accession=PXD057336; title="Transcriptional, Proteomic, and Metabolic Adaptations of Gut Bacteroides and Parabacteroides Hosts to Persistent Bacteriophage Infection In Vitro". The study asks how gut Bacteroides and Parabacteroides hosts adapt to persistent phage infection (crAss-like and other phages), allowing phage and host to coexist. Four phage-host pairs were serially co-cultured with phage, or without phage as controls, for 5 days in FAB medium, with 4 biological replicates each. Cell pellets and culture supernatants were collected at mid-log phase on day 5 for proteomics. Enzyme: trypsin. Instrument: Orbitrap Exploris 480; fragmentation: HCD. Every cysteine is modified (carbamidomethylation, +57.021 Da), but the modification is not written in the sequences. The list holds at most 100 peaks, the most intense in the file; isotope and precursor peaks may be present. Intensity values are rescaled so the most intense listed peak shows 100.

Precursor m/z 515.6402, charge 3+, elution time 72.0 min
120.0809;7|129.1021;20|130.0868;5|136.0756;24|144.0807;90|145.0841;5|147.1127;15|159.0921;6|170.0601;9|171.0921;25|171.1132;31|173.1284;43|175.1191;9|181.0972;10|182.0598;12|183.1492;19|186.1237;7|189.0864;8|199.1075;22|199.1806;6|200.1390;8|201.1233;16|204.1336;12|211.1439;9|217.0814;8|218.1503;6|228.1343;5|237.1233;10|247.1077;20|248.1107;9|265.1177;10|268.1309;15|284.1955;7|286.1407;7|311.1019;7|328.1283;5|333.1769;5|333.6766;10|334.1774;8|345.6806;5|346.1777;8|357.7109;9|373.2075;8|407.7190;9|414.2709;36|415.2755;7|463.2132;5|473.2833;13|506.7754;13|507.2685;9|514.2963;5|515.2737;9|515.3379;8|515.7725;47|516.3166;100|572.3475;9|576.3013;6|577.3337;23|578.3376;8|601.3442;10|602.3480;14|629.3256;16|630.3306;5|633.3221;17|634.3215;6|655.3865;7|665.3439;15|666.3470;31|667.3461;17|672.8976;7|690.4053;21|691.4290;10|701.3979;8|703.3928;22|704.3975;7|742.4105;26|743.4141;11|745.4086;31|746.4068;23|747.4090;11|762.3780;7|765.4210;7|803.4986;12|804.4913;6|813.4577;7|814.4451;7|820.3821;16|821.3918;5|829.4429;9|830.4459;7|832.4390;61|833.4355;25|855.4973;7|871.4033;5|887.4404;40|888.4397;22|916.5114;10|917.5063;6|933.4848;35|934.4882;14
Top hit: SLGKENILIYPIGK 99%
Modified residues: none
Formula: C72H121N17O20
Calculated monoisotopic mass: 1543.8974 Da
Share of listed intensity explained: 20%
Cleavages seen: 8 of 13
Protein: ATP synthase gamma chain (atpG, A0A6N2U4B6)
Protein's organism: Bacteroides intestinalis
Measured neutral mass: 1543.899 Da
Fragment ions:
mz,ion
129.1021,y1-H2O
130.0868,y1-NH3
136.0756,immonium Y
147.1127,y1
173.1284,a2
186.1237,y2-H2O
201.1233,b2
204.1336,y2
414.2709,y4
415.2755,y4 iso1
577.3337,y5
578.3376,y5 iso1
629.3256,b6
630.3306,b6 iso1
672.8976,y12++
742.4105,b7
743.4141,b7 iso1
803.4986,y7
855.4973,b8